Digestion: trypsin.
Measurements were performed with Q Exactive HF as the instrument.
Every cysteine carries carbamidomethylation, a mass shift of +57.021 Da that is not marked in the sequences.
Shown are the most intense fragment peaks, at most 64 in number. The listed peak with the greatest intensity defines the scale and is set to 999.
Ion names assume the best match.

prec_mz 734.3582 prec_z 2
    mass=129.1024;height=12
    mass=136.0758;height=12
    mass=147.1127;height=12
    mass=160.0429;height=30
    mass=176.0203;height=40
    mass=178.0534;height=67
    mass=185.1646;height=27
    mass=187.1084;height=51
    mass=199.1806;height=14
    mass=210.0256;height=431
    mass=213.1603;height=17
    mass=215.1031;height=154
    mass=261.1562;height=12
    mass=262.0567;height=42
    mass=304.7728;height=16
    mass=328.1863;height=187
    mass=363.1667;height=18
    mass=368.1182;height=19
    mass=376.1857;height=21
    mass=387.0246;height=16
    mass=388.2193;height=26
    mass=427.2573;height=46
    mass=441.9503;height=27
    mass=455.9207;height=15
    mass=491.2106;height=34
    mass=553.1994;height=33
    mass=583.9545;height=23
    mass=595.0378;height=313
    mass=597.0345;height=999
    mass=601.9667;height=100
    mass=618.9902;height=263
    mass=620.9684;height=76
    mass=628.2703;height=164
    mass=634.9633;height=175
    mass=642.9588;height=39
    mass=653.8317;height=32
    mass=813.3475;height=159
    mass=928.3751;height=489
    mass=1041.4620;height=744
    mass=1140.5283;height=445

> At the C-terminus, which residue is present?
K, that is, lysine.

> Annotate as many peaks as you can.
{"147.11": "y1+", "261.16": "y3+", "376.19": "y4+", "491.21": "y5+", "628.27": "y6+", "813.35": "y8+", "928.38": "y9+", "1041.46": "y10+", "1140.53": "y11+", "215.10": "b2+", "328.19": "b3+", "427.26": "b4+", "129.10": "y1-H2O+", "187.11": "a2+", "185.16": "internal VI-CO", "213.16": "internal VI", "368.12": "internal HDD"}

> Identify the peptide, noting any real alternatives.
DVIVIDNAHDDGGK
ID confidence: 99%